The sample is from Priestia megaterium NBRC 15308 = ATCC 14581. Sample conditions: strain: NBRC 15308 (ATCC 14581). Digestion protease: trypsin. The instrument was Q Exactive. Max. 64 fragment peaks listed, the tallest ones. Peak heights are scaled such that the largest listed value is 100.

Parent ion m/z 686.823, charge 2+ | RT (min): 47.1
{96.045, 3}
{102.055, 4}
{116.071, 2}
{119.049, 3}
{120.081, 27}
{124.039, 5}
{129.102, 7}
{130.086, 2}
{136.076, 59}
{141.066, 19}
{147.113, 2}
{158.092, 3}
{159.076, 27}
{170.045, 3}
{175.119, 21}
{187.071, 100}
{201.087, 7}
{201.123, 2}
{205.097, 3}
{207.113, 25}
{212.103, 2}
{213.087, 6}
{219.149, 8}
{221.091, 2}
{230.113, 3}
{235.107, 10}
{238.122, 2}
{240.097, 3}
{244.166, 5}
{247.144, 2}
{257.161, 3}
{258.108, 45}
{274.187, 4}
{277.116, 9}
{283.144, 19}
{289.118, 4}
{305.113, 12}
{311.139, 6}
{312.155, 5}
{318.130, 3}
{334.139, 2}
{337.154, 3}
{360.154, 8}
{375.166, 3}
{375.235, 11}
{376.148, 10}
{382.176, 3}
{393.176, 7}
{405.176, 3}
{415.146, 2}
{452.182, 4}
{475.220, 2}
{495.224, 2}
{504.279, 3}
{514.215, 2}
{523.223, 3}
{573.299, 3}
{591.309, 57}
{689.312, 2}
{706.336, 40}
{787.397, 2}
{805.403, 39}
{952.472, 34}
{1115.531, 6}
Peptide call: GEAYFVDSETVR
Match confidence: almost certain, 99%
PTMs: none
Calculated mass: 1371.6307 Da
Share of listed intensity explained: 80%
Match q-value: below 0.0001
Organism: Priestia megaterium
Stretches of unproven order: G1-E2
Marked peaks: imm(E) 102.055, imm(F) 120.081, imm(Y) 136.076, y1-NH3 158.092, a2 159.076, y1 175.119, b2 187.071, internal EA 201.087, internal TV 201.123, internal AY-CO 207.113, internal FV-CO 219.149, a3 230.113, internal AY 235.107, b3-H2O 240.097, internal FV 247.144, y2-NH3 257.161, b3 258.108, y2 274.187, internal YF-CO 283.144, internal YF 311.139, internal SET 318.130, y3 375.235, internal AYF 382.176, y4 504.279, y5-H2O 573.299, y5 591.309, y6-NH3 689.312, y6 706.336, y7-H2O 787.397, y7 805.403, y8 952.472, y9 1115.531